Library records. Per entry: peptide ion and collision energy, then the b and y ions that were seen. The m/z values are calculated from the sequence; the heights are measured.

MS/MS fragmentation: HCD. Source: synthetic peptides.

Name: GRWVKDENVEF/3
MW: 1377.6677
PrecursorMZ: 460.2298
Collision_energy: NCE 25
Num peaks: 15
166.086 100 y(1)
214.130 3 b(2)
295.129 3 y(2)
371.703 1 b(6)(2+)
400.209 3 b(3)
436.225 6 b(7)(2+)
493.246 31 b(8)(2+)
499.278 31 b(4)
508.240 1 y(4)
542.780 45 b(9)(2+)
607.302 37 b(10)(2+)
627.373 7 b(5)
742.399 4 b(6)
871.442 6 b(7)
985.485 2 b(8)

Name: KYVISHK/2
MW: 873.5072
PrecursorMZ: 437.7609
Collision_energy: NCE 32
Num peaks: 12
147.113 31 y(1)
284.172 37 y(2)
292.166 10 b(2)
371.204 53 y(3)
373.713 5 y(6)(2+)
391.234 8 b(3)
484.288 39 y(4)
504.318 5 b(4)
583.356 79 y(5)
591.350 6 b(5)
728.409 23 b(6)
746.420 100 y(6)

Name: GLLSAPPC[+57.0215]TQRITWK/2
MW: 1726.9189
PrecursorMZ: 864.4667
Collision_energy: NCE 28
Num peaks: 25
147.113 4 y(1)
171.113 5 b(2)
284.197 7 b(3)
333.192 7 y(2)
371.229 6 b(4)
434.240 3 y(3)
442.266 8 b(5)
539.319 1 b(6)
547.324 2 y(4)
595.311 5 y(9)(2+)
643.837 100 y(10)(2+)
679.356 11 y(11)(2+)
703.425 2 y(5)
722.872 11 y(12)(2+)
779.414 7 y(13)(2+)
791.414 2 b(14)(2+)
831.484 1 y(6)
932.531 2 y(7)
1181.609 3 b(11)
1189.615 13 y(9)
1286.667 75 y(10)
1294.694 3 b(12)
1357.704 6 y(11)
1395.741 4 b(13)
1444.737 8 y(12)

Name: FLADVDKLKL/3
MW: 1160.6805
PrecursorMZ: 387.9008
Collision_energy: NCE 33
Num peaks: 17
132.102 40 y(1)
251.192 2 y(4)(2+)
260.197 100 y(2)
261.160 33 b(2)
308.705 7 y(5)(2+)
332.197 4 b(3)
358.239 32 y(6)(2+)
373.281 38 y(3)
415.753 37 y(7)(2+)
447.224 7 b(4)
451.271 39 y(8)(2+)
501.376 54 y(4)
507.813 5 y(9)(2+)
616.403 88 y(5)
715.471 45 y(6)
830.498 54 y(7)
901.535 34 y(8)

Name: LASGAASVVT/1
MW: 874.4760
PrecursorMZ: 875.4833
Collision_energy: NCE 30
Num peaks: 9
185.128 18 b(2)
219.134 20 y(2)
272.160 14 b(3)
329.182 30 b(4)
400.219 96 b(5)
471.256 100 b(6)
558.288 61 b(7)
657.357 54 b(8)
756.425 21 b(9)

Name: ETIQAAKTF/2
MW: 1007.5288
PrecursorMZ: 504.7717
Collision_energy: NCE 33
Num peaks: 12
166.086 60 y(1)
231.098 70 b(2)
267.134 67 y(2)
333.184 14 y(6)(2+)
344.182 8 b(3)
389.727 8 y(7)(2+)
395.229 100 y(3)
466.266 69 y(4)
537.303 91 y(5)
665.362 56 y(6)
778.446 23 y(7)
843.457 8 b(8)

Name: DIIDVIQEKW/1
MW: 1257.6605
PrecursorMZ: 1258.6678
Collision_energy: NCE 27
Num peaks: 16
229.118 10 b(2)
333.192 13 y(2)
342.202 7 b(3)
457.229 67 b(4)
462.235 9 y(3)
556.298 100 b(5)
590.293 29 y(4)
669.382 34 b(6)
703.377 33 y(5)
797.440 13 b(7)
802.446 23 y(6)
917.473 17 y(7)
926.483 42 b(8)
1030.557 7 y(8)
1054.578 8 b(9)
1143.641 7 y(9)

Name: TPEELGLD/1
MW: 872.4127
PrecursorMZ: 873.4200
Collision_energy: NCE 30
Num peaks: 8
199.108 32 b(2)
328.150 31 b(3)
417.234 6 y(4)
457.193 100 b(4)
570.277 39 b(5)
627.298 28 b(6)
740.383 13 b(7)
772.372 14 y(7)

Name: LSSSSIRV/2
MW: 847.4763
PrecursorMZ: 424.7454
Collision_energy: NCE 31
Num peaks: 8
118.086 4 y(1)
201.123 19 b(2)
274.187 3 y(2)
387.271 5 y(3)
474.303 16 y(4)
561.336 24 y(5)
648.367 98 y(6)
735.400 100 y(7)

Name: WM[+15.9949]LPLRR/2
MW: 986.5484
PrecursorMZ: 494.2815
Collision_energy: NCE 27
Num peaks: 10
175.119 100 y(1)
271.182 19 y(4)(2+)
327.724 20 y(5)(2+)
334.122 58 b(2)
401.242 19 y(6)(2+)
447.206 17 b(3)
541.357 73 y(4)
654.441 34 y(5)
801.476 5 y(6)
813.444 42 b(6)